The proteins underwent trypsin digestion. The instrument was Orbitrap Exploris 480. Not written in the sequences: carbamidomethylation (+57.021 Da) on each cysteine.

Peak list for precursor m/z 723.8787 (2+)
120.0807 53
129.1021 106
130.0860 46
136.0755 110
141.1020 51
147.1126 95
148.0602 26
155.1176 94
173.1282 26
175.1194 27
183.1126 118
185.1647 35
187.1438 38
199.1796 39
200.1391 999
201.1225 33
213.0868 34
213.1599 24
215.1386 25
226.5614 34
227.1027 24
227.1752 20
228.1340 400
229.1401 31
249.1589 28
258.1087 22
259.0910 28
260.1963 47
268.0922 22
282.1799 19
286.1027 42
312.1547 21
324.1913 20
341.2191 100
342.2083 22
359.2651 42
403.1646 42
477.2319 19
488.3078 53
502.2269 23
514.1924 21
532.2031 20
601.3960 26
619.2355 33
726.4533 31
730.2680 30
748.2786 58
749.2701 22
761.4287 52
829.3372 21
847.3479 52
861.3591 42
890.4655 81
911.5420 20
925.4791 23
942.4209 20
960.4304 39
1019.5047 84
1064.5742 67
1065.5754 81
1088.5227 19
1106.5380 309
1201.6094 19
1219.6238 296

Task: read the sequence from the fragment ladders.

For precursor m/z 723.8787 and charge 2+: neutral mass 1445.743 Da.

y series, read from the C-terminus, beginning at water plus a proton (19.018):
y1 147.1126: +128.0948 = K
y2 260.1963: +113.0837 = L/I
y3 359.2651: +99.0688 = V
y4 488.3078: +129.0427 = E
y5 601.3960: +113.0882 = L/I
y6 761.4287: +160.0327 = C(+57.02)
y7 890.4655: +129.0368 = E
y8 1019.5047: +129.0392 = E
y9 1106.5380: +87.0333 = S
y10 1219.6238: +113.0858 = L/I
Intact peptide (MH+) less the final y ion: 227.13 = a mass that would fit A + R, or L/I + N, or Q + V

Series: b; read from: N-terminus; start: a proton (1.007):
b2 228.1340: +227.1267 = a mass that would fit A + R, or L/I + N, or Q + V
b3 341.2191: +113.0851 = L/I

Putting the steps together: [227.1267 Da]LSEECLEVLK. This is not a full sequence. Any L could be I.

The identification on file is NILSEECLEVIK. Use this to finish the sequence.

- NI: calculated 227.127, observed 227.1267
The peptide's calculated mass is 1445.744 Da.

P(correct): 99%
Labelled peaks: y1-H2O at 129.10 | y1-NH3 at 130.09 | y1 at 147.11 | internal-LS-CO at 173.13 | internal-LS-H2O at 183.11 | internal-VI-CO at 185.16 | internal-IL-CO at 199.18 | a2 at 200.14 | internal-LS at 201.12 | internal-VI at 213.16 | internal-IL at 227.18 | b2 at 228.13 | b2 13C at 229.14 | internal-EE at 259.09 | y2 at 260.20 | b3-NH3 at 324.19 | b3 at 341.22 | y3 at 359.27 | internal-ECL at 403.16 | y4 at 488.31 | internal-EECL at 532.20 | y5 at 601.40 | y6 at 761.43 | b7-NH3 at 829.34 | y7 at 890.47 | b8-NH3 at 942.42 | y8 at 1019.50 | y9-H2O at 1088.52 | y9 at 1106.54 | y10-H2O at 1201.61 | y10 at 1219.62